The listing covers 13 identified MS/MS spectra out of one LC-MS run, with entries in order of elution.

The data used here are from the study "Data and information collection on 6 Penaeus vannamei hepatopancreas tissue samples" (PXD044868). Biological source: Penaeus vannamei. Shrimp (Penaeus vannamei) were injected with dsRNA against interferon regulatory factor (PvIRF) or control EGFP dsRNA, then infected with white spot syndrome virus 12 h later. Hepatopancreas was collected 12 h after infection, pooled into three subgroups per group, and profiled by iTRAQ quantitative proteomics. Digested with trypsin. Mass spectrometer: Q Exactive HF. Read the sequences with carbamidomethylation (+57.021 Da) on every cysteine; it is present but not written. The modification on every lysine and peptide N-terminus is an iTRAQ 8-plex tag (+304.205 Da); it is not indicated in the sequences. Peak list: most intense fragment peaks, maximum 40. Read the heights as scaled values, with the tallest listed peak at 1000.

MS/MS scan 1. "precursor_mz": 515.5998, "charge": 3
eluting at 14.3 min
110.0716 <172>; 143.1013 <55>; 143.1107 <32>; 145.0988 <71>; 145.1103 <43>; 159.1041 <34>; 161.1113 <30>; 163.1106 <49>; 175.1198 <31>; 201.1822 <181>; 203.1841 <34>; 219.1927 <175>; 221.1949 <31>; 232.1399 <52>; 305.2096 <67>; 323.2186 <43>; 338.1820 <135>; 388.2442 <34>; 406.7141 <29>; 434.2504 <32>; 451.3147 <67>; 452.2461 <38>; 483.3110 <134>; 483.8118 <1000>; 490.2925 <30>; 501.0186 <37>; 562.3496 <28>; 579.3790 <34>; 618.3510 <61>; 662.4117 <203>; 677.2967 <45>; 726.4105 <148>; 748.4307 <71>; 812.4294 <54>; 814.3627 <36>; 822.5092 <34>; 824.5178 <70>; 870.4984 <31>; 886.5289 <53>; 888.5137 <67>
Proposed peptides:
1. GQQIHSHDYR (good, 90%)
PTMs: only the fixed ones
Explained intensity: 14%
Backbone bonds with an ion: 6 of 9
From protein: Flavin-containing monooxygenase (C7M84_019805, A0A3R7NN17)
Taxon: Penaeus vannamei
Observed mass: 1543.778 Da
Ions assigned: Imm-H 110.0716; y1 175.1198; y2 338.1820; b2 490.2925; b3 618.3510; y5 677.2967; y6 814.3627

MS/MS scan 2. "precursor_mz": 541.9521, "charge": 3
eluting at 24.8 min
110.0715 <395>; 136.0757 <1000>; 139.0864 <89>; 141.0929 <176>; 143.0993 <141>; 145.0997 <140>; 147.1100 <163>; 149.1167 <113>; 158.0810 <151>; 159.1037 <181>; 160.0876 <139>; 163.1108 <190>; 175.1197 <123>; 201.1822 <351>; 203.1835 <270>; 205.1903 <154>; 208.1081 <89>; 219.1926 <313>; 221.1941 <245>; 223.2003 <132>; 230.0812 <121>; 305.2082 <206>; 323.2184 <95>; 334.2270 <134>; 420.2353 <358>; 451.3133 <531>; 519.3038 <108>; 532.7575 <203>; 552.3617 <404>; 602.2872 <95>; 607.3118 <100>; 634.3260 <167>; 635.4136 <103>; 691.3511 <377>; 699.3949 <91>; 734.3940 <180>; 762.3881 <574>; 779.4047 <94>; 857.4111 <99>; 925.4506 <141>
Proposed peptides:
1. DVDGAYM(ox)TK (firm, 99%)
PTMs: oxidation on M7
Explained intensity: 47%
Backbone bonds with an ion: 8 of 8
From protein: Keratin, type II cytoskeletal 1 (KRT1, P04264)
Taxon: Homo sapiens
Observed mass: 1622.834 Da
Ions assigned: Imm-Y 136.0757; whole tag 305.2082; b1 420.2353; y1 451.3133; b2 519.3038; y2 552.3617; b3 634.3260; b4 691.3511; y3 699.3949; a5 734.3940; b5 762.3881; b6 925.4506

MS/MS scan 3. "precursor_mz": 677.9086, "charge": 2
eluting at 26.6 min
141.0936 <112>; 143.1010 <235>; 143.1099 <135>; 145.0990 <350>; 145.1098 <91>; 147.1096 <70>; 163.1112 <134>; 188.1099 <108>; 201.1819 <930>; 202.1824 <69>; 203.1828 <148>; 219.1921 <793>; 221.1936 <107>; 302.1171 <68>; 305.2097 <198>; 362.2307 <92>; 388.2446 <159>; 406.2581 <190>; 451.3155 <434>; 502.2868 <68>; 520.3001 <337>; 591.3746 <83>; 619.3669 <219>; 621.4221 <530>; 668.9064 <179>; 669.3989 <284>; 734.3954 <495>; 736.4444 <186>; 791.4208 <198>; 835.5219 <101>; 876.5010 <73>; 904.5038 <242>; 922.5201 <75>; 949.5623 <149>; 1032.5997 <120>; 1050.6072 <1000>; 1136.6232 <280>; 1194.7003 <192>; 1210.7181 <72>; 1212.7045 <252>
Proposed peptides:
1. TNVDGLK (firm, 99%)
PTMs: only the fixed ones
Explained intensity: 41%
Backbone bonds with an ion: 6 of 6
From protein: Laminin subunit beta-1 (C7M84_007646, A0A423TBN1)
Taxon: Penaeus vannamei
Observed mass: 1353.803 Da
Ions assigned: whole tag 305.2097; b1 406.2581; y1 451.3155; b2-H2O 502.2868; b2 520.3001; a3 591.3746; b3 619.3669; y3 621.4221; precursor-H2O 2+ 668.9064; precursor-NH3 2+ 669.3989; b4 734.3954; y4 736.4444; b5 791.4208; y5 835.5219; a6 876.5010; b6 904.5038; y6 949.5623

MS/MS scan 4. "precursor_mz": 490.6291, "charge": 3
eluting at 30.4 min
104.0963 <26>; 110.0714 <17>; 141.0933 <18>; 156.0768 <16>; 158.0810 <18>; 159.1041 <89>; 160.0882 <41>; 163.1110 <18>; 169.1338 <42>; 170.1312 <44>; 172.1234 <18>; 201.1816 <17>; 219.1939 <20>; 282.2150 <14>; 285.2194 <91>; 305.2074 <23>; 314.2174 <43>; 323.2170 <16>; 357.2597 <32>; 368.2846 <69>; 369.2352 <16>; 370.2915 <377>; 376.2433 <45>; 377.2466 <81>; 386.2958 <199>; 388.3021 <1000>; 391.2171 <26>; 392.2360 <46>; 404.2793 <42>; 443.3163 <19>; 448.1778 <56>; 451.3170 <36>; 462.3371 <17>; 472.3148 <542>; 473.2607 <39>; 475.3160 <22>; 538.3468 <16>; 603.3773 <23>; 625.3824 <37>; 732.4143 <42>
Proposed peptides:
1. VAQEISSK (good, 90%)
PTMs: only the fixed ones
Explained intensity: 7%
Backbone bonds with an ion: 7 of 7
From protein: Inactive hydroxysteroid dehydrogenase-like protein 1 (C7M84_002736, A0A3R7P8K1)
Taxon: Penaeus vannamei
Observed mass: 1468.865 Da
Ions assigned: b1 404.2793; y1 451.3170; b2 475.3160; y2 538.3468; b3 603.3773; y3 625.3824; b4 732.4143

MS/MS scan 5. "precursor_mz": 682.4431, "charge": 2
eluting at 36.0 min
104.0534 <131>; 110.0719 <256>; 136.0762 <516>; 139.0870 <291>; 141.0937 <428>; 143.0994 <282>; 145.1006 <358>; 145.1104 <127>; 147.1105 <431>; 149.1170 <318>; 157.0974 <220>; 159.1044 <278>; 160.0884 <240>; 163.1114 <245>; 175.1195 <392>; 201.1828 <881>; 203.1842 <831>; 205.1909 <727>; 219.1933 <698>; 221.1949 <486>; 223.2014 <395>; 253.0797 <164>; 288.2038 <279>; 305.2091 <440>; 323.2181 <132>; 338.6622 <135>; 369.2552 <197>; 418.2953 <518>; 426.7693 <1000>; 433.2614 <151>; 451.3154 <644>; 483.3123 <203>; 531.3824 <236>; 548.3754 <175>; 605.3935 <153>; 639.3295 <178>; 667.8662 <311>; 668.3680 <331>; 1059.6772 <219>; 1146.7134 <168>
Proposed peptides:
1. LLVEGPK (good, 90%)
PTMs: only the fixed ones
Explained intensity: 12%
Backbone bonds with an ion: 5 of 6
From protein: F-box domain-containing protein (C7M84_007677, A0A3R7QBP6)
Taxon: Penaeus vannamei
Observed mass: 1362.872 Da
Ions assigned: b1 418.2953; y1 451.3154; b2 531.3824; y2 548.3754; y3 605.3935

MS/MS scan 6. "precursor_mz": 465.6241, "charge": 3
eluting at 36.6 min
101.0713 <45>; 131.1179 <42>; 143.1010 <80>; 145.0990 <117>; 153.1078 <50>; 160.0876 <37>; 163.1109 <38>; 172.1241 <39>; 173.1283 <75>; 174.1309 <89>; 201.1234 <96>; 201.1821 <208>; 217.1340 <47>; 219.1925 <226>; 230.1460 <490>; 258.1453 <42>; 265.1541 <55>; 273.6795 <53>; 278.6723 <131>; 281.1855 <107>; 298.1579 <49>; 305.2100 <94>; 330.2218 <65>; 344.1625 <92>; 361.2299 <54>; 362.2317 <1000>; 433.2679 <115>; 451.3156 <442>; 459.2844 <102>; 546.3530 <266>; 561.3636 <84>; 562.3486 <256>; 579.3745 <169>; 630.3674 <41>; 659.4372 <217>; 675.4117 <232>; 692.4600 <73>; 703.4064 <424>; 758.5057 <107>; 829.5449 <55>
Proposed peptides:
1. GPPFLQK (firm, 99%)
PTMs: only the fixed ones
Explained intensity: 49%
Backbone bonds with an ion: 5 of 6
From protein: Putative tumor suppressor candidate 3 (C7M84_005782, A0A3R7P552)
Taxon: Penaeus vannamei
Observed mass: 1393.850 Da
Ions assigned: Imm-Q 101.0713; whole tag 305.2100; b1 362.2317; y1 451.3156; b2 459.2844; y2-H2O 561.3636; y2-NH3 562.3486; y2 579.3745; a4 675.4117; y3 692.4600; b4 703.4064

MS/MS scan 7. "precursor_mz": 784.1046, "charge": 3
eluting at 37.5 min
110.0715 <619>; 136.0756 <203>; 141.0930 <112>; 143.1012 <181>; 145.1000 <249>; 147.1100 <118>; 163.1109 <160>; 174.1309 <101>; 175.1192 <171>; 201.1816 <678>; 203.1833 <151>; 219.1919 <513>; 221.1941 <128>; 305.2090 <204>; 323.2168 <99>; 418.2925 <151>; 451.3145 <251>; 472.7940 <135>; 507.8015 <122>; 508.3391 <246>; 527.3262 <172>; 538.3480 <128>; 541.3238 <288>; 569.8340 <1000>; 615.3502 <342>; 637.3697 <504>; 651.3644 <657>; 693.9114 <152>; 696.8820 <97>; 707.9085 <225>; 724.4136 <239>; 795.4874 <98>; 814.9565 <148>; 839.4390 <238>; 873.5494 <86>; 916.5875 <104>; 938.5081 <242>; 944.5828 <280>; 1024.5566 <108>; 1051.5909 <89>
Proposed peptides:
1. KEFTDYYSGLSK (good, 90%)
PTMs: only the fixed ones
Explained intensity: 14%
Backbone bonds with an ion: 5 of 11
From protein: Crustacean calcium-binding protein 23 (C7M84_003730, A0A3R7QTG8)
Taxon: Penaeus vannamei
Observed mass: 2349.292 Da
Ions assigned: Imm-Y 136.0756; whole tag 305.2090; y1 451.3145; y2 538.3480; b5 2+ 615.3502; b6 2+ 696.8820; y5 795.4874
Probable co-eluting peptide: IRDAIAHGYIVDSEGK/3 at m/z 784.77, with y2 508.3391; y4 724.4136; y5 839.4390; y6 938.5081; b6 944.5828; y7 1051.5909

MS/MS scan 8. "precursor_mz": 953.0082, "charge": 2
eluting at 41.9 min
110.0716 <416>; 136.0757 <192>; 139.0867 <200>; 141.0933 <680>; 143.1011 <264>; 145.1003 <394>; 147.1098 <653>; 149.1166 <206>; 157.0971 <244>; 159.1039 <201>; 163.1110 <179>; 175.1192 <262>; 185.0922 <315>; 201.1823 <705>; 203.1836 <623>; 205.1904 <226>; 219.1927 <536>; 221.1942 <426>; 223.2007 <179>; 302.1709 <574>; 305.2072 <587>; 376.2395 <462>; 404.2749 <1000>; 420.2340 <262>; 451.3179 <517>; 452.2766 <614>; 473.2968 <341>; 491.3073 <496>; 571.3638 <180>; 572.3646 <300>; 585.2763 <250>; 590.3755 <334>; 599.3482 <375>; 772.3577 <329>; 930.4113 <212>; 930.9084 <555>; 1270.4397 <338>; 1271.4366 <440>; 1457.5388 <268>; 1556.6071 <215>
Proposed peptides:
1. FFPSEEANIDK (good, 90%)
PTMs: only the fixed ones
Explained intensity: 11%
Backbone bonds with an ion: 3 of 10
From protein: All-trans-retinol 13,14-reductase (C7M84_025350, A0A3R7MH19)
Taxon: Penaeus vannamei
Observed mass: 1904.002 Da
Ions assigned: y1 451.3179; b1 452.2766; a2 571.3638; b2 599.3482

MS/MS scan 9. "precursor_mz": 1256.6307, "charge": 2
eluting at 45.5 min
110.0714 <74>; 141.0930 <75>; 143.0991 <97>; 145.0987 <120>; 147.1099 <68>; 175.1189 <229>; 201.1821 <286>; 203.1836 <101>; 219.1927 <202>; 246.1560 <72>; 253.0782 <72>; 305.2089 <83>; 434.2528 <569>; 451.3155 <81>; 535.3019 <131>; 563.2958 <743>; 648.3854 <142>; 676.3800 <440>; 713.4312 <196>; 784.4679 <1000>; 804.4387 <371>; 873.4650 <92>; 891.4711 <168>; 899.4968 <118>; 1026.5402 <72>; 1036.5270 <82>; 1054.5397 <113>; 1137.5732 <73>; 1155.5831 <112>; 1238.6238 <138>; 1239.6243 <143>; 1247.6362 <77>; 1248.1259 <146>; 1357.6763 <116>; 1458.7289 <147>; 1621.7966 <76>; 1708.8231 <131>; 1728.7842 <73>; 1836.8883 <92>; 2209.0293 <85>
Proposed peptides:
1. EEIQSYTTPMEDAPSGLIAR (firm, 99%)
PTMs: only the fixed ones
Explained intensity: 81%
Backbone bonds with an ion: 12 of 19
Observed mass: 2511.247 Da
Ions assigned: y1 175.1189; y2 246.1560; b1 434.2528; a2 535.3019; b2 563.2958; a3 648.3854; b3 676.3800; y7 713.4312; y8 784.4679; b4 804.4387; b5-H2O 873.4650; b5 891.4711; y9 899.4968; a6 1026.5402; b6-H2O 1036.5270; b6 1054.5397; b7-H2O 1137.5732; b7 1155.5831; b8-H2O 1238.6238; b8-H2O isotope 1239.6243; precursor-H2O 2+ 1247.6362; precursor-NH3 2+ 1248.1259; y13 1357.6763; y14 1458.7289; y15 1621.7966; y16 1708.8231; b12 1728.7842; y17 1836.8883

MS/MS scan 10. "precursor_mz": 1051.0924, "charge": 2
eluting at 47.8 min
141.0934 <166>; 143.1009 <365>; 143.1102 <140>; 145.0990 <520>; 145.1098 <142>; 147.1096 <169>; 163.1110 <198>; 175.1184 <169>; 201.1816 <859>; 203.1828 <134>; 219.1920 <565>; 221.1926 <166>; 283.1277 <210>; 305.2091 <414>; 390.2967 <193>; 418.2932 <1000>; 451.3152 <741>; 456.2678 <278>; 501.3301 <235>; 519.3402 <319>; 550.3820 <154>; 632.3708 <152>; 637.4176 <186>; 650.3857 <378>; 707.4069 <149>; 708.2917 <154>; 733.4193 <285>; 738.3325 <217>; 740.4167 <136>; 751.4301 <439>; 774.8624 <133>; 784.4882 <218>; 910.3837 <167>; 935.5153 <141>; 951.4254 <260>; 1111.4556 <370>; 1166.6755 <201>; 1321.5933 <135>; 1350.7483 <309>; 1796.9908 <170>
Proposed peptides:
1. LTMTPSPEGVFSVK (firm, 99%)
PTMs: only the fixed ones
Explained intensity: 47%
Backbone bonds with an ion: 9 of 13
From protein: Dolichyl-diphosphooligosaccharide--protein glycosyltransferase 48 kDa subunit (C7M84_004090, A0A3R7MAB2)
Taxon: Penaeus vannamei
Observed mass: 2100.170 Da
Ions assigned: whole tag 305.2091; a1 390.2967; b1 418.2932; y1 451.3152; b2-H2O 501.3301; b2 519.3402; y2 550.3820; b3-H2O 632.3708; y3 637.4176; b3 650.3857; b4-H2O 733.4193; b4 751.4301; y4 784.4882; b6 935.5153; y8 1166.6755; y10 1350.7483

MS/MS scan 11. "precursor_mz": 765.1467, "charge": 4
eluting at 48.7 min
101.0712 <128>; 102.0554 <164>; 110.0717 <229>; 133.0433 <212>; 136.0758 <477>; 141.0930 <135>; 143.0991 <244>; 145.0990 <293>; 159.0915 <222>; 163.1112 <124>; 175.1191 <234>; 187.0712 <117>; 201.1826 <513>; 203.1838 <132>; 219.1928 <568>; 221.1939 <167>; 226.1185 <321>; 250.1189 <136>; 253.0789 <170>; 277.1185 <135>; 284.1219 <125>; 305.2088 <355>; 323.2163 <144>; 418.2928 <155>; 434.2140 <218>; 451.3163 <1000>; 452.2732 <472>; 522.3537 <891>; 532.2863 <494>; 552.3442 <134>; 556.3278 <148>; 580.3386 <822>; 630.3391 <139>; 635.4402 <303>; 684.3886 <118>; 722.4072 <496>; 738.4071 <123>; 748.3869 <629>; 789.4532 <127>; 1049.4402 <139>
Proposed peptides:
1. FQPQGPEGEEWEIDFKPPYR (good, 90%)
PTMs: only the fixed ones
Explained intensity: 29%
Backbone bonds with an ion: 5 of 19
From protein: Lysine--tRNA ligase (C7M84_017524, A0A3R7QE51)
Taxon: Penaeus vannamei
Observed mass: 3056.558 Da
Ions assigned: Imm-Q 101.0712; Imm-E 102.0554; Imm-Y 136.0758; Imm-W 159.0915; y1 175.1191; int. GPE 284.1219; b1 452.2732; y4 532.2863; a2 552.3442; y6 2+ 556.3278; b2 580.3386

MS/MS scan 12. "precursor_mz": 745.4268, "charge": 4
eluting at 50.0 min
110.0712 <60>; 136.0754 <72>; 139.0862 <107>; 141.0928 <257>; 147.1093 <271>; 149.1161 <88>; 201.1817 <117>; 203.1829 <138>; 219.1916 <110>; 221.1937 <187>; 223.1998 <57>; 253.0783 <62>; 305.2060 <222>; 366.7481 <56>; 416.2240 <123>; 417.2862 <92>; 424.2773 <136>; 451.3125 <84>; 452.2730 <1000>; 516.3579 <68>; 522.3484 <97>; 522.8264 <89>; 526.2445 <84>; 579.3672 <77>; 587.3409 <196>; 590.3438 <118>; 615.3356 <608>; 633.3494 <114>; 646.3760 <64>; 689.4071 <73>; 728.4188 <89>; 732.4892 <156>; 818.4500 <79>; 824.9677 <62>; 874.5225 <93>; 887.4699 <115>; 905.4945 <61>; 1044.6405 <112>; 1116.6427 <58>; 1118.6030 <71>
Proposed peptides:
1. GIDVESVNLVVNYDLPVKPGSR (good, 90%)
PTMs: only the fixed ones
Explained intensity: 18%
Backbone bonds with an ion: 9 of 21
From protein: RNA helicase (C7M84_013937, A0A3R7QHV0)
Taxon: Penaeus vannamei
Observed mass: 2977.678 Da
Ions assigned: Imm-Y 136.0754; y4 416.2240; y7 2+ 522.8264; y8 2+ 579.3672; b3 590.3438; b4 689.4071; b5 818.4500; y12 2+ 824.9677; b6-H2O 887.4699; b6 905.4945; y7 1044.6405; b8 1118.6030

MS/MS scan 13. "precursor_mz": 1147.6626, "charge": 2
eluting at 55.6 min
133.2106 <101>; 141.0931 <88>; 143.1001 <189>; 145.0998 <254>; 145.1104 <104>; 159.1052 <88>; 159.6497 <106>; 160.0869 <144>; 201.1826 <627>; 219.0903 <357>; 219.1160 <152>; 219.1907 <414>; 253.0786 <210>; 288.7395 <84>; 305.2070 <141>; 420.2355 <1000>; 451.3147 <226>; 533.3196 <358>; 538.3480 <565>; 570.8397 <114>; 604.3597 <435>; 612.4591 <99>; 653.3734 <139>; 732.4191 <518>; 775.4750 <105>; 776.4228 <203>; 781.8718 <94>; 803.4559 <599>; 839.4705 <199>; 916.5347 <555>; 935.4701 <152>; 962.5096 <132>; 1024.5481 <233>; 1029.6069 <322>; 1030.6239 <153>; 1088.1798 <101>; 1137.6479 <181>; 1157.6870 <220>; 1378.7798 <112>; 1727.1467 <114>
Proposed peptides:
1. DLAQAILQLGQSVDSK (firm, 99%)
PTMs: only the fixed ones
Explained intensity: 57%
Backbone bonds with an ion: 13 of 15
From protein: Bromodomain adjacent to zinc finger domain protein 1A (C7M84_021529, A0A3R7NEH1)
Taxon: Penaeus vannamei
Observed mass: 2293.311 Da
Ions assigned: b1 420.2355; y1 451.3147; b2 533.3196; y2 538.3480; b3 604.3597; y3 653.3734; b4 732.4191; b5 803.4559; y5 839.4705; b6 916.5347; y7 1024.5481; b7 1029.6069; y8 1137.6479; b8 1157.6870; y10 1378.7798